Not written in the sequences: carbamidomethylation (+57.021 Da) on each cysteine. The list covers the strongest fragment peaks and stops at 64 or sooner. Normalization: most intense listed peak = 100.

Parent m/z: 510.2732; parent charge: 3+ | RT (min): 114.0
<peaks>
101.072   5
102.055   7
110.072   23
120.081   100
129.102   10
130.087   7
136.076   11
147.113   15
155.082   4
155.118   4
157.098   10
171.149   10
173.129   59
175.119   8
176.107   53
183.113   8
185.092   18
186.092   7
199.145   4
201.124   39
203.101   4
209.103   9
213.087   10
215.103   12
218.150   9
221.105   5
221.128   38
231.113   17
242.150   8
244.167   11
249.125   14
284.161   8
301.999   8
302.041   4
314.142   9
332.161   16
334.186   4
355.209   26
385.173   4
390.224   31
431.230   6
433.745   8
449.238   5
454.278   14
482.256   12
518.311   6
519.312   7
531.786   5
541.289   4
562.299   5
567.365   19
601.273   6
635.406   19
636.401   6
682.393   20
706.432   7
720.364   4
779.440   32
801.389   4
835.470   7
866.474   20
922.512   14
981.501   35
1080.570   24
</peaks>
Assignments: H immonium = 110.07; F immonium = 120.08; y1-H2O = 129.10; y1-NH3 = 130.09; y1 = 147.11; internal SP-CO = 157.10; internal VV-CO = 171.15; internal SP = 185.09; internal VV = 199.15; y2-NH3 = 201.12; internal TT = 203.10; internal HA = 209.10; internal PD = 213.09; internal VD = 215.10; y2 = 218.15; a2 = 221.13; b2-H2O = 231.11; b2 = 249.13; b3-H2O = 332.16; y3 = 355.21; y7++ = 390.22; b4-H2O = 431.23; y8++ = 433.75; b4 = 449.24; y4 = 454.28; y9-H2O++ = 482.26; y10-H2O++ = 531.79; internal PDLVH = 562.30; y5 = 567.37; y6 = 682.39; y7 = 779.44; y8 = 866.47; y9 = 981.50; y10 = 1080.57
Sequences that fit:
- FTTVVDSPDLVHAK (0.99)
Chemical formula: C69H109N17O22; Error: +2.9 ppm; Matched intensity: 67%; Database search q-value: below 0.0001; From protein: Nebulin-related-anchoring protein (NRAP, Q86VF7); Taxon: Homo sapiens; Observed mass: 1527.798 Da

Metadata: The biological material was derived from Homo sapiens. The sample: run type: pooled QC; method: Q Exactive HF-X, label-free data-dependent acquisition, unfractionated. Enzyme used for proteolysis: trypsin. Ions fragmented via HCD.